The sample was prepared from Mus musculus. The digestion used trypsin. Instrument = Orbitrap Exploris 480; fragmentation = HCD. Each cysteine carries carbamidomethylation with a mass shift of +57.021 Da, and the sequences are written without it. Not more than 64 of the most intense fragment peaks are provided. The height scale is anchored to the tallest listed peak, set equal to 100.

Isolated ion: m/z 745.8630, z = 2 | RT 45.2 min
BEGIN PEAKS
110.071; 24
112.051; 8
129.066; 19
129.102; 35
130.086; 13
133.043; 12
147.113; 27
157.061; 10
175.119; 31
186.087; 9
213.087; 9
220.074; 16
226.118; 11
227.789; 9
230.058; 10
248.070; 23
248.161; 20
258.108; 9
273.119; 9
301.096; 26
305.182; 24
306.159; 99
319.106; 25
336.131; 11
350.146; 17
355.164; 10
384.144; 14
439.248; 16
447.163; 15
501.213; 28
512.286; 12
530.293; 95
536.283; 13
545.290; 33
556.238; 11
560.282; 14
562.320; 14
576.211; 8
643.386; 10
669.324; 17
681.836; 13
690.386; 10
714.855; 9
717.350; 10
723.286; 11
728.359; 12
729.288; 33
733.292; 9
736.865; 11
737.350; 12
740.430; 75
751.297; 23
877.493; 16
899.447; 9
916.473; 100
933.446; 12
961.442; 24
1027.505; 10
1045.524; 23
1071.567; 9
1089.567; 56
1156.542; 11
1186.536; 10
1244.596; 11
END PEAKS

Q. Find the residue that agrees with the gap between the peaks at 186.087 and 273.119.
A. Spacing 87.032 -> serine (S), residue mass 87.032.

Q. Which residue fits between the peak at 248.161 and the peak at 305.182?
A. They sit 57.021 apart, and that matches glycine (G) (residue mass 57.021).

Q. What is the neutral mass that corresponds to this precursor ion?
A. Applying (m/z − 1.00728) × 2 yields 1489.711 Da.

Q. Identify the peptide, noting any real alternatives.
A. {"GAGSEPDHPLPQGTK": "99%"}

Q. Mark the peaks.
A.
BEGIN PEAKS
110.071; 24 [imm. H]
112.051; 8 [?]
129.066; 19 [b2]
129.102; 35 [y1-H2O]
130.086; 13 [y1-NH3]
133.043; 12 [?]
147.113; 27 [y1]
157.061; 10 [?]
175.119; 31 [?]
186.087; 9 [b3]
213.087; 9 [int. PD]
220.074; 16 [?]
226.118; 11 [int. PQ]
227.789; 9 [?]
230.058; 10 [?]
248.070; 23 [?]
248.161; 20 [y2]
258.108; 9 [?]
273.119; 9 [b4]
301.096; 26 [?]
305.182; 24 [y3]
306.159; 99 [?]
319.106; 25 [?]
336.131; 11 [?]
350.146; 17 [int. PDH]
355.164; 10 [?]
384.144; 14 [?]
439.248; 16 [y8 2+]
447.163; 15 [?]
501.213; 28 [?]
512.286; 12 [y5-H2O]
530.293; 95 [y5]
536.283; 13 [y10-H2O 2+]
545.290; 33 [y10 2+]
556.238; 11 [?]
560.282; 14 [int. PDHPL]
562.320; 14 [?]
576.211; 8 [?]
643.386; 10 [?]
669.324; 17 [?]
681.836; 13 [y13 2+]
690.386; 10 [?]
714.855; 9 [?]
717.350; 10 [y14 2+]
723.286; 11 [?]
728.359; 12 [?]
729.288; 33 [?]
733.292; 9 [b8-H2O]
736.865; 11 [precursor-H2O 2+]
737.350; 12 [precursor-NH3 2+]
740.430; 75 [y7]
751.297; 23 [b8]
877.493; 16 [y8]
899.447; 9 [?]
916.473; 100 [?]
933.446; 12 [a10]
961.442; 24 [b10]
1027.505; 10 [?]
1045.524; 23 [?]
1071.567; 9 [?]
1089.567; 56 [y10]
1156.542; 11 [?]
1186.536; 10 [?]
1244.596; 11 [?]
END PEAKS

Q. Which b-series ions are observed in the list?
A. b2, b3, b4, b8 and b10.

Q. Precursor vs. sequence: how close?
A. Calculation gives m/z 745.8653, hence an error of -3.1 ppm.

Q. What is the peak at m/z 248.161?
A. The ion at m/z 248.161 is y2, corresponding to the last 2 residues (TK), charge 1+.

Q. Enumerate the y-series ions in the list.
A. y1, y2, y3, y5, y7, y8, y10, y13 and y14.